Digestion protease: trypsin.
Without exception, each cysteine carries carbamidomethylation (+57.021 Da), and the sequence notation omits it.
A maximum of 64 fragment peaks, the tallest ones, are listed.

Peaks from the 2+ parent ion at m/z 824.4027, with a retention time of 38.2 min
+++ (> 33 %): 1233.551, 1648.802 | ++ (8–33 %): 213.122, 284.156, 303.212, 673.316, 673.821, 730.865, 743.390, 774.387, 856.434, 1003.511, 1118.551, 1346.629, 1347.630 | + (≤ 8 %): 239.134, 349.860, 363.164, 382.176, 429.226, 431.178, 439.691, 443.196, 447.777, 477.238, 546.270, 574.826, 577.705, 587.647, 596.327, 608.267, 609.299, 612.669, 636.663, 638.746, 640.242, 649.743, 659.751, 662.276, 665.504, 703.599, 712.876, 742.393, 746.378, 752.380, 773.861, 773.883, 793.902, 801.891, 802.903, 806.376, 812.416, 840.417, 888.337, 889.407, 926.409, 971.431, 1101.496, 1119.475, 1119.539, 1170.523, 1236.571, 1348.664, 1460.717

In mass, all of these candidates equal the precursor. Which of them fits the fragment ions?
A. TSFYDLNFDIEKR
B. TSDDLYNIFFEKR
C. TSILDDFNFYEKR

Candidate C: TSILDDFNFYEKR. Compare the matched b and y ions: 2 for A, 2 for B and 8 for C.

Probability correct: 99%
Fragment ions: y9 1233.551, y10 2+ 673.821, y2 303.212, y6 856.434, b3-H2O 284.156, y10 1346.629, y7 1003.511, y9-H2O 2+ 608.267, y8-NH3 1101.496, y12 2+ 773.883, y5 742.393, b8-NH3 889.407